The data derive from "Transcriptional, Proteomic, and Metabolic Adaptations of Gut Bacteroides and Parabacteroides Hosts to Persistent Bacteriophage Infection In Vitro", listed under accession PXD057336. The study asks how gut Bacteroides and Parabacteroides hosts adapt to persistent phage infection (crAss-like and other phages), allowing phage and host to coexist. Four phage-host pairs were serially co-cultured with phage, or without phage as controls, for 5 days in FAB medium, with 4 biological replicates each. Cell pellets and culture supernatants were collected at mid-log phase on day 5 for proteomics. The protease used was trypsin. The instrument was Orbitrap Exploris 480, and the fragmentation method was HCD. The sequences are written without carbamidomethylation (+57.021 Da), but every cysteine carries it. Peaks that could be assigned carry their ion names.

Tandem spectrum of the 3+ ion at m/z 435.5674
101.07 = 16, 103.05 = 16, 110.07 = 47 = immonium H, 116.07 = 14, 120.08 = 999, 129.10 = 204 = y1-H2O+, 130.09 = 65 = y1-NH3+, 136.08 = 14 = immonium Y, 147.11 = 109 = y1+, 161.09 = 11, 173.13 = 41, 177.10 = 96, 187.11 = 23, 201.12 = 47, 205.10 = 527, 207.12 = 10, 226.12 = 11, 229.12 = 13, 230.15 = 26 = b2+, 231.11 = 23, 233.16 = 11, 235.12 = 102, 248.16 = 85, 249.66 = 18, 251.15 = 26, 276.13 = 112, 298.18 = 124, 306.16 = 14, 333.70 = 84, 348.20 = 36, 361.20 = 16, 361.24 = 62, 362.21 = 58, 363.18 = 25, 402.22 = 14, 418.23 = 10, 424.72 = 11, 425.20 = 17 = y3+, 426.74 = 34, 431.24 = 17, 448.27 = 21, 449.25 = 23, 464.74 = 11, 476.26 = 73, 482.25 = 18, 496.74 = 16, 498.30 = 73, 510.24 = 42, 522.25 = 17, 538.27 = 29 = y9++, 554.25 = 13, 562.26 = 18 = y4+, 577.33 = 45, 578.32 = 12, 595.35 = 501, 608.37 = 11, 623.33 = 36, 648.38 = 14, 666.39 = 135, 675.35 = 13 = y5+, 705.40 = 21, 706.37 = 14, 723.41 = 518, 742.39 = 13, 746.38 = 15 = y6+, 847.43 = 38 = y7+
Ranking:
1) TKDLTALHYDK (90%)
Formula: C58H93N15O19 | Calculated mass: 1303.6772 Da | Precursor mass error: +2.4 ppm | Explained intensity: 12% | Cleavages seen: 7 of 10 | Residues whose order the peaks leave open: T1-K2, D3-L4, Y9-D10
Probably co-isolated: FGAPHITK (2+, m/z 435.74): b2+ 205.10, y2+ 248.16, b3+ 276.13, y3+ 361.24, y4+ 498.30, b5+ 510.24, y5+ 595.35, b6+ 623.33, y6+ 666.39, y7+ 723.41